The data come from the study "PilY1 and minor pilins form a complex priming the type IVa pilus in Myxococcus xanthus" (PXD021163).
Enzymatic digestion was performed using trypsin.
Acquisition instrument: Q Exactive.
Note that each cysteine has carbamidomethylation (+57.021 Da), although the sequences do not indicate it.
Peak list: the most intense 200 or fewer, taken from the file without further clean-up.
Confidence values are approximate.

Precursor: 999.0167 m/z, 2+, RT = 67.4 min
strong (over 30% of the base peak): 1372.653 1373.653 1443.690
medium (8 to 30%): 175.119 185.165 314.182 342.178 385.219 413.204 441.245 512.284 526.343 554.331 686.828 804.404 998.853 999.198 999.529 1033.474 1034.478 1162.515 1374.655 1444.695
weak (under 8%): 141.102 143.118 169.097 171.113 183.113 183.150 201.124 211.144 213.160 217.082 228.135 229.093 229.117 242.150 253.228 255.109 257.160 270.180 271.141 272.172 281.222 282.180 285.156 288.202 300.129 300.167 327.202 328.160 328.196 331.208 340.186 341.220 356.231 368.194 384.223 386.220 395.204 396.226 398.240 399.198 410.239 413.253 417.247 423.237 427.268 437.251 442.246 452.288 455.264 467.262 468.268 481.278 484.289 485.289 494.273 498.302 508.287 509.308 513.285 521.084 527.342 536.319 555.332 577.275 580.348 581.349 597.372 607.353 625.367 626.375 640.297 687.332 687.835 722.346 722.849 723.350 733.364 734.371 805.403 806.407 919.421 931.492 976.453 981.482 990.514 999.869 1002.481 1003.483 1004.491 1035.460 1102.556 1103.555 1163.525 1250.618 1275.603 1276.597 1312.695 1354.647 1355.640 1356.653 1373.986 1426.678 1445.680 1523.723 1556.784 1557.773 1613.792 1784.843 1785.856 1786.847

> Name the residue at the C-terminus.
The residue is arginine (R).

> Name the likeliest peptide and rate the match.
VIGGGGIAPLEGGDAGVCELR
Posterior probability: 90%

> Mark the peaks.
mz,ion
141.102,internal-AP-CO
143.118,internal-IG-CO
169.097,internal-AP
171.113,internal-IG
175.119,y1
183.150,internal-PL-CO
185.165,a2
211.144,internal-PL
213.160,b2
228.135,internal-IGG
229.093,internal-GGGG
242.150,internal-GIA
270.180,b3
282.180,internal-IAP
285.156,internal-IGGG
288.202,y2
327.202,b4
340.186,internal-PLE
356.231,a5
384.223,b5
413.253,a6
417.247,y3
423.237,b6-H2O
441.245,b6
442.246,b6 13C
536.319,b7-H2O
554.331,b7
555.332,b7 13C
577.275,y4
597.372,a8
607.353,b8-H2O
625.367,b8
626.375,b8 13C
686.828,y13^2
687.332,y13^2 13C
687.835,y13^2 13C2
722.346,y14^2
722.849,y14^2 13C
723.350,y14^2 13C2
733.364,y6
734.371,y6 13C
804.404,y7
805.403,y7 13C
806.407,y7 13C2
919.421,y8
976.453,y9
1033.474,y10
1034.478,y10 13C
1162.515,y11
1163.525,y11 13C
1275.603,y12
1276.597,y12 13C
1354.647,y13-H2O
1372.653,y13
1373.653,y13 13C
1374.655,y13 13C2
1443.690,y14
1444.695,y14 13C
1556.784,y15
1613.792,y16
1784.843,y19
1785.856,y19 13C
1786.847,y19 13C2

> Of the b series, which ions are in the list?
b2, b3, b4, b5, b6, b7 and b8.

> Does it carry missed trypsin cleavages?
There are none.

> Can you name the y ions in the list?
y1, y2, y3, y4, y6, y7, y8, y9, y10, y11, y12, y13, y14, y15, y16 and y19.

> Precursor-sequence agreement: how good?
Calculation gives m/z 999.0097, hence an error of +7.0 ppm.